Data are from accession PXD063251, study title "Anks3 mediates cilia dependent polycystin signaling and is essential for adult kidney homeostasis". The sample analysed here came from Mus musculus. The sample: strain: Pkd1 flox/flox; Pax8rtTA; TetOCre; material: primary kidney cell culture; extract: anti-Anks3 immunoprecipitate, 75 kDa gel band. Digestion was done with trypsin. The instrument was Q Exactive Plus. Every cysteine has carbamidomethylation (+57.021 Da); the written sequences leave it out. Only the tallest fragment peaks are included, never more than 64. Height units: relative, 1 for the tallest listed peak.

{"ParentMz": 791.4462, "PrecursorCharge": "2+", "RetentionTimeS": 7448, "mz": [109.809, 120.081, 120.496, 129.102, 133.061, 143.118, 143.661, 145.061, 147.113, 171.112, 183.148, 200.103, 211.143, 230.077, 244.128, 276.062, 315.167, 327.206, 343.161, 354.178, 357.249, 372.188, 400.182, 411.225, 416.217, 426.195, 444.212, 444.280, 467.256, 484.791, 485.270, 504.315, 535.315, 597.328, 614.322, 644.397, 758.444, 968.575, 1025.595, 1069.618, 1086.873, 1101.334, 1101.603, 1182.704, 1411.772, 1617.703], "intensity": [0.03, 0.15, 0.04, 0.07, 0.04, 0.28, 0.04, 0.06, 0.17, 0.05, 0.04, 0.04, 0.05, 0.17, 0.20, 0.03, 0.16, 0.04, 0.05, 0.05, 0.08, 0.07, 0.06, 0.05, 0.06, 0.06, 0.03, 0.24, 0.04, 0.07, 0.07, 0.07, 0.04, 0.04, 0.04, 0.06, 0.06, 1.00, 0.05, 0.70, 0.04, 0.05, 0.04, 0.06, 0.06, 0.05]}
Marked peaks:
mz,ion
147.113,y1 +K
357.249,y3 +PL
444.280,y4 +S
644.397,y6 +SI
758.444,y7 +N
968.575,y9 +PL
484.791,y9 2+
1069.618,y10 +T
535.315,y10 2+
1182.704,y11 +I
1411.772,y14 +N(deam)GG
171.112,b2 +GL
343.161,b4 +N(deam)G
400.182,b5 +G
129.102,y1-H2O
143.118,a2
315.167,a4
372.188,a5
183.148,int. PL-CO
211.143,int. PL
230.077,int. N(deam)GG
First choice: GLN(deam)GGITPLNSISPLK - very strong, 98%
PTMs: deamidation on N3 | Theoretical neutral mass: 1580.8774 Da | Explained intensity: 72% | Backbone bonds with an ion: 10 of 15 | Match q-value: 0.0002 | From protein: Cytoplasmic polyadenylation element-binding protein 4 (Cpeb4, Q7TN98) | Protein positions: 320-335